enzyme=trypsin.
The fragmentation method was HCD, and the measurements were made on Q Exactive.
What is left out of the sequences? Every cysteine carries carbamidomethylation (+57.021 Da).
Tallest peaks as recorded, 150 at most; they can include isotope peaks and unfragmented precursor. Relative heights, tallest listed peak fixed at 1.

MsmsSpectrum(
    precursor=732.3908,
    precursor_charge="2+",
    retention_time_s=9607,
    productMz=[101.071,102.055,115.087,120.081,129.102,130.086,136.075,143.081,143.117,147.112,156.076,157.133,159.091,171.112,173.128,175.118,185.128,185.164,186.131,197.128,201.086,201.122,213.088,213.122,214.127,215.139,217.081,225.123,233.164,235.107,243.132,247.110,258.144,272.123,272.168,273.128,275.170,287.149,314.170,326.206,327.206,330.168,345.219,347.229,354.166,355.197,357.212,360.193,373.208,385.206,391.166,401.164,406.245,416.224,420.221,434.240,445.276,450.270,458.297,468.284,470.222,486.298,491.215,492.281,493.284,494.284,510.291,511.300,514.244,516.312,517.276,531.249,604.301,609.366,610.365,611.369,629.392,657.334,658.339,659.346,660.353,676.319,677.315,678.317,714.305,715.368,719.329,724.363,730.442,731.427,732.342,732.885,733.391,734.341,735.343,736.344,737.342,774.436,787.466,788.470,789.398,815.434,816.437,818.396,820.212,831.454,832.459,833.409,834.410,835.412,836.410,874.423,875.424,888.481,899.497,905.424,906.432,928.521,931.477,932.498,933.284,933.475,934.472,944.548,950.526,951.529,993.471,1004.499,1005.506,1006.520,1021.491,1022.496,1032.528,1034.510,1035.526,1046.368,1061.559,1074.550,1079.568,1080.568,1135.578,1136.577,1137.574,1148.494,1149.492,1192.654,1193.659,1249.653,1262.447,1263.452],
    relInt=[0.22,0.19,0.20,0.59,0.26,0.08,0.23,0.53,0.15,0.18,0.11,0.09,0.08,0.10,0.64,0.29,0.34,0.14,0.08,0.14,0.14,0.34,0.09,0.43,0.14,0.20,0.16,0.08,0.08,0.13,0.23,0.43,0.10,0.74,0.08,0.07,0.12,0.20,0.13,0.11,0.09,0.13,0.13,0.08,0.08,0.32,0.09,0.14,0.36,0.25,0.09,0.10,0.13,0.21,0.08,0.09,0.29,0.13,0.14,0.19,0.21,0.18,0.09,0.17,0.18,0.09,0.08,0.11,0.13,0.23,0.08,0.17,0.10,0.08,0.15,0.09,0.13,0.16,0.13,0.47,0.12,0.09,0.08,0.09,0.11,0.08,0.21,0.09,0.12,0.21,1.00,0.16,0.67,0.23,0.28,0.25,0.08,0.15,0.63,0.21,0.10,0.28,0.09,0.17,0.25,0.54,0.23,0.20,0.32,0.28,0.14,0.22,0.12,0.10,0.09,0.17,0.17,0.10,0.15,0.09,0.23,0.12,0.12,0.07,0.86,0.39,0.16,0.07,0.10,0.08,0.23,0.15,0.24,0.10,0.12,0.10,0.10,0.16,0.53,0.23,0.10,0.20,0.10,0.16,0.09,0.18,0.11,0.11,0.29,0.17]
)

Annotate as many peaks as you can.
{"147.112": "y1 +K", "275.170": "y2 +Q", "445.276": "y4 +GL", "516.312": "y5 +A", "629.392": "y6 +L", "730.442": "y7 +T", "787.466": "y8 +G", "950.526": "y9 +Y", "1079.568": "y10 +E", "1192.654": "y11 +L", "143.081": "b2 +AA", "272.123": "b3 +E", "385.206": "b4 +L", "514.244": "b5 +E", "129.102": "y1-H2O", "130.086": "y1-NH3", "258.144": "y2-NH3", "357.212": "y7-NH3++", "1061.559": "y10-H2O", "115.087": "a2", "314.170": "int(AEL)", "101.071": "imm Q", "102.055": "imm E", "136.075": "imm Y", "273.128": "b3 13C", "788.470": "y8 13C", "951.529": "y9 13C", "1080.568": "y10 13C", "1193.659": "y11 13C"}

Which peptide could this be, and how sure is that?
AAELEYGTLAGLQK
Posterior probability: 99%

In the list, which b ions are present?
b2, b3, b4 and b5.